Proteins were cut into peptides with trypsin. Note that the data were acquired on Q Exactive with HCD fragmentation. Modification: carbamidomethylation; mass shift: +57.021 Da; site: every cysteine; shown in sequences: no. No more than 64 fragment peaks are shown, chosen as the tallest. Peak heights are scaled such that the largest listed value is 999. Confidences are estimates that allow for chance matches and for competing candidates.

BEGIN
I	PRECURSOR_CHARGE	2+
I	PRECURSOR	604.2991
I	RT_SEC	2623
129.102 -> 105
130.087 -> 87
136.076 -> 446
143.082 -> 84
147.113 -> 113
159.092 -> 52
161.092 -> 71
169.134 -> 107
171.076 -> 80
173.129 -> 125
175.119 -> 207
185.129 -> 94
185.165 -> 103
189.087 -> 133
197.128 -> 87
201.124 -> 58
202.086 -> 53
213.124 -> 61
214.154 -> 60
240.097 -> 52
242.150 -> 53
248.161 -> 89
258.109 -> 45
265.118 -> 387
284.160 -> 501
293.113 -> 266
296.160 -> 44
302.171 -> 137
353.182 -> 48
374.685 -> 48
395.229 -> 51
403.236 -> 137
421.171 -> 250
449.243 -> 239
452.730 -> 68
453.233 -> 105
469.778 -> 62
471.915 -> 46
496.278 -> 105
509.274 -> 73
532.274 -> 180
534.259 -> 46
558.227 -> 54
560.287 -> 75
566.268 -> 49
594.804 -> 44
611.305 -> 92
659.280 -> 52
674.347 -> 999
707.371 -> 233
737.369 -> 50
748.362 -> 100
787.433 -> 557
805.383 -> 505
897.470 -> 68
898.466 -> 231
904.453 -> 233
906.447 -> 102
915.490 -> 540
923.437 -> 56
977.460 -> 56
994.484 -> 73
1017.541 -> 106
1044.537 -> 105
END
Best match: YEQLAAEIDR
Certainty: 99%
Matched intensity: 58% | Measured neutral mass: 1206.584 Da | Order taken from the database: I8-D9
Ions assigned: {"y1": 175.119, "y3": 403.236, "y4": 532.274, "y6": 674.347, "y7": 787.433, "y8": 915.490, "y9": 1044.537, "b2": 293.113, "b3": 421.171, "b4": 534.259, "b7": 805.383, "y8-H2O": 897.470, "y8-NH3": 898.466, "y8-H2O(2+)": 449.243, "a2": 265.118, "AA internal": 143.082, "LA internal": 185.129, "QL-CO internal": 214.154, "EQ-H2O internal": 240.097, "QL internal": 242.150, "EQ internal": 258.109, "Y immonium": 136.076}
Probable second peptide in the scan: STLVGHDTFTK [z=2] - y1 147.113, b2 189.087, y2 248.161, b3 302.171, y3 395.229, y4 496.278, y5 611.305, y6 748.362, y8 904.453, y9 1017.541